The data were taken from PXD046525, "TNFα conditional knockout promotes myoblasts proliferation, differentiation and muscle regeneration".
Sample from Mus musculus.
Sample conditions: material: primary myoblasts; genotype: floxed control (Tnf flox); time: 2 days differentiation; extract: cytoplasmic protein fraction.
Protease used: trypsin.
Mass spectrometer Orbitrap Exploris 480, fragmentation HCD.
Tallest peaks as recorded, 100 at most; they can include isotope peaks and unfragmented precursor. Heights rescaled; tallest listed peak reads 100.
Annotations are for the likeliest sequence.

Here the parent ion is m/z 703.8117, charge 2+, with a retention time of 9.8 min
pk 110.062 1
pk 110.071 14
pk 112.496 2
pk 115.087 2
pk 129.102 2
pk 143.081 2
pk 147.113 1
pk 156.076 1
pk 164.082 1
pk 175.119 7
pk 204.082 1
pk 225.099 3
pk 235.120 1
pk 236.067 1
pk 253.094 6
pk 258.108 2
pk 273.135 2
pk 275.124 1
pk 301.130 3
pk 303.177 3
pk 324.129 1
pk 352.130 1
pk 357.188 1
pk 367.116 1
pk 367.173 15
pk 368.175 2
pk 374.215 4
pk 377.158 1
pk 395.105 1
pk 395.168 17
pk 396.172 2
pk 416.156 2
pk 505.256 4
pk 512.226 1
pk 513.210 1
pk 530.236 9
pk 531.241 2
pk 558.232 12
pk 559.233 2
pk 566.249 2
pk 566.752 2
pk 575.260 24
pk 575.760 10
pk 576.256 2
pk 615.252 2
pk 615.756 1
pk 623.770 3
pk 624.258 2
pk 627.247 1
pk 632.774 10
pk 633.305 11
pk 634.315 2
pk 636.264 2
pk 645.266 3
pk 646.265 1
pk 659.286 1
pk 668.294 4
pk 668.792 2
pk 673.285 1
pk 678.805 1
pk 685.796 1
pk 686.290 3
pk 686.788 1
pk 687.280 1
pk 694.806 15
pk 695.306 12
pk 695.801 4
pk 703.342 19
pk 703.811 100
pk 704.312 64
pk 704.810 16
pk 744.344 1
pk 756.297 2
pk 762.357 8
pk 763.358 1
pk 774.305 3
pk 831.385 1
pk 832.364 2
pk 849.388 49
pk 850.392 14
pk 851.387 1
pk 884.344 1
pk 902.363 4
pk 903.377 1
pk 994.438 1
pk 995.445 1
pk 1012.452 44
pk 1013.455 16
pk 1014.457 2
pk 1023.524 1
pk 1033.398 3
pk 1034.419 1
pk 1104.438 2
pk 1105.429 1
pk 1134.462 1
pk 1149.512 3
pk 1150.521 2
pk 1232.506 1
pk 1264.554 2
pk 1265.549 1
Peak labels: y(1) = 175.119, y(2) = 303.177, y(3) = 374.215, y(4) = 505.256, y(6) = 762.357, y(7) = 849.388, y(8) = 1012.452, y(9) = 1149.512, y(9)++ = 575.260, y(10) = 1264.554, y(10)++ = 632.774, y(11)++ = 668.294, b(2) = 143.081, b(3) = 258.108, b(4) = 395.168, b(5) = 558.232, b(6) = 645.266, b(7) = 774.305, b(8) = 902.363, b(9) = 1033.398, b(10) = 1104.438, b(11) = 1232.506, y(3)-NH3 = 357.188, y(6)-H2O = 744.344, y(7)-H2O = 831.385, y(7)-NH3 = 832.364, y(8)-H2O = 994.438, y(9)-H2O++ = 566.249, y(10)-H2O++ = 623.770, y(10)-NH3++ = 624.258, y(11)-H2O++ = 659.286, b(4)-H2O = 377.158, b(6)-H2O = 627.247, b(7)-H2O = 756.297, b(8)-H2O = 884.344, a(2) = 115.087, a(4) = 367.173, a(5) = 530.236, precursor-H2O++ = 694.806, precursor++ = 703.811, int. DH-CO = 225.099, int. DH = 253.094, int. HY-CO = 273.135, int. HY = 301.130, int. ADH = 324.129, int. DHY = 416.156, imm. H = 110.071, a(4) isotope = 368.175, b(4) isotope = 396.172, a(5) isotope = 531.241, b(5) isotope = 559.233, y(9)-H2O++ isotope = 566.752, y(9)++ isotope = 575.760, b(6) isotope = 646.265, y(11)++ isotope = 668.792, precursor-H2O++ isotope = 695.306, precursor++ isotope = 704.312, precursor++ 2nd isotope = 704.810, y(6) isotope = 763.358, y(7) isotope = 850.392, y(8)-H2O isotope = 995.445, y(8) isotope = 1013.455, y(8) 2nd isotope = 1014.457, y(9) isotope = 1150.521, y(10) isotope = 1265.549
Putative IDs:
1. AADHYSEQMAQR (high, 99%)
Monoisotopic mass: 1405.6045 Da | Share of listed intensity explained: 88% | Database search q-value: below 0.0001 | Neutral mass: 1405.609 Da